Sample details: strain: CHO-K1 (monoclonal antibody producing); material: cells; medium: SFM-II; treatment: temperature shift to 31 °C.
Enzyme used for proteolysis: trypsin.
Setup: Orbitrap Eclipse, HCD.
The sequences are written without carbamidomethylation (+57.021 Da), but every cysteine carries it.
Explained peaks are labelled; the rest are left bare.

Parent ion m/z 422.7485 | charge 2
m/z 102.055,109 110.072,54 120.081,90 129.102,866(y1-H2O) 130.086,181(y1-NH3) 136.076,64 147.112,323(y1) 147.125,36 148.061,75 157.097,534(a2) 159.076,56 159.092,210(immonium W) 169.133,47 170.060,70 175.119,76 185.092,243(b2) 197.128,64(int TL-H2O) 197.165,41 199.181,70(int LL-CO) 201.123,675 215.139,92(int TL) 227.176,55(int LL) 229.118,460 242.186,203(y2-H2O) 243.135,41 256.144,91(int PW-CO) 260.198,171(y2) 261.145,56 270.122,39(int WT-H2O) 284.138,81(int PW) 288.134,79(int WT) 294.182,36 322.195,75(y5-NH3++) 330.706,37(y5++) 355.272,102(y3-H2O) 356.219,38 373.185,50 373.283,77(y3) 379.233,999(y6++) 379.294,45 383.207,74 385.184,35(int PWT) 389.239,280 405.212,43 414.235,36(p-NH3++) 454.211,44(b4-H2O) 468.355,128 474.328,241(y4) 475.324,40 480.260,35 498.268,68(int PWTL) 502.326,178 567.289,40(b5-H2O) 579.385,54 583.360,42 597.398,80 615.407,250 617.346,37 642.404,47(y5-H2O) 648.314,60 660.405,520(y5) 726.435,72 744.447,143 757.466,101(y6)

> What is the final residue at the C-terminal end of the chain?
Lysine, K.

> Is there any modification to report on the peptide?
No, there is none to report.

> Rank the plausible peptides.
SPWTLLK
Confidence: near certain

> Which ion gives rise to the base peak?
m/z 379.233 represents y6++, namely the last 6 residues (PWTLLK), charge 2+.

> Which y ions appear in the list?
y1, y2, y3, y4, y5 and y6.

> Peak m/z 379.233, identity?
The annotation at m/z 379.233 is y6++, which stands for the last 6 residues (PWTLLK), charge 2+.

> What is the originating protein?
Mixed lineage kinase domain-like (Mlkl, G3I373), residues 193 to 199.